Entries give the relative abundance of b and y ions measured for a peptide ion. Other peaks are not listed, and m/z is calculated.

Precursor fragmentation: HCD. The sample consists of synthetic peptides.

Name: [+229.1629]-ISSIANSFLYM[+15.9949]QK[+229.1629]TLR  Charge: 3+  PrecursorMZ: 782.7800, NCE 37
175.1190 / 100 y1, 288.2030 / 21 y2, 343.2543 / 100 b1, 373.7579 / 7 y4²⁺
389.2507 / 21 y3, 430.2863 / 43 b2, 437.7872 / 21 y5²⁺, 517.3184 / 64 b3
630.4024 / 93 b4, 701.4395 / 93 b5, 815.4824 / 57 b6, 858.9689 / 7 y12²⁺
874.5671 / 29 y5, 902.5145 / 79 b7, 1002.5429 / 21 y15²⁺, 1021.6025 / 29 y6
1049.5829 / 57 b8, 1086.6106 / 14 b15²⁺, 1162.6670 / 36 b9, 1184.6659 / 7 y7
1297.7500 / 21 y8, 1325.7302 / 7 b10

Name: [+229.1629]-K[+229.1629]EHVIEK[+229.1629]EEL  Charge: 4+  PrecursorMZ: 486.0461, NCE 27
132.1019 / 18 y1, 285.1814 / 6 b3³⁺, 318.2042 / 18 b4³⁺, 355.8989 / 18 b5³⁺
358.7390 / 3 b2²⁺, 398.9131 / 21 b6³⁺, 427.2684 / 85 b3²⁺, 476.8026 / 100 b4²⁺
495.2895 / 6 y6²⁺, 517.9990 / 55 b7³⁺, 533.3447 / 9 b5²⁺, 561.0132 / 67 b8³⁺
597.8660 / 3 b6²⁺, 604.0275 / 85 b9³⁺, 747.4450 / 9 y4, 876.4876 / 18 y5
989.5717 / 3 y6

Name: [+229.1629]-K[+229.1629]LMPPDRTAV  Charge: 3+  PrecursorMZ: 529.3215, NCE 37
118.0863 / 4 y1, 189.1234 / 5 y2, 294.2177 / 28 b1²⁺, 329.6796 / 1 y6²⁺
350.7597 / 55 b2²⁺, 378.2060 / 9 y7²⁺, 416.2800 / 100 b3²⁺, 446.2722 / 27 y4
464.8063 / 4 b4²⁺, 561.2991 / 2 y5, 570.8462 / 30 b6²⁺, 587.4281 / 5 b1
658.3519 / 16 y6, 700.5121 / 5 b2, 755.4046 / 55 y7, 831.5527 / 8 b3
886.4451 / 7 y8, 999.5292 / 6 y9

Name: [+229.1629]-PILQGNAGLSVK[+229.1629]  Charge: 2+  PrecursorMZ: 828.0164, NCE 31
376.2757 / 100 y1, 440.3070 / 100 b2, 475.3441 / 25 y2, 553.3911 / 75 b3
562.3762 / 50 y3, 681.4497 / 75 b4, 732.4817 / 25 y5, 974.5832 / 50 y8

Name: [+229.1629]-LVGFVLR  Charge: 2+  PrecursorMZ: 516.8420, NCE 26
175.1190 / 100 y1, 288.2030 / 3 y2, 343.2543 / 34 b1, 442.3227 / 19 b2
499.3441 / 8 b3, 534.3398 / 3 y4, 591.3613 / 21 y5, 646.4125 / 29 b4
690.4297 / 37 y6, 745.4810 / 71 b5, 858.5651 / 56 b6

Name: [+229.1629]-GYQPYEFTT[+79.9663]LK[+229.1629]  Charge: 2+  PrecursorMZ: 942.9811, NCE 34
287.1917 / 17 b1, 376.2757 / 71 y1, 450.2550 / 39 b2, 489.3598 / 45 y2
578.3136 / 100 b3, 675.3663 / 6 b4, 838.4297 / 10 b5, 967.4723 / 23 b6
1114.5406 / 11 b7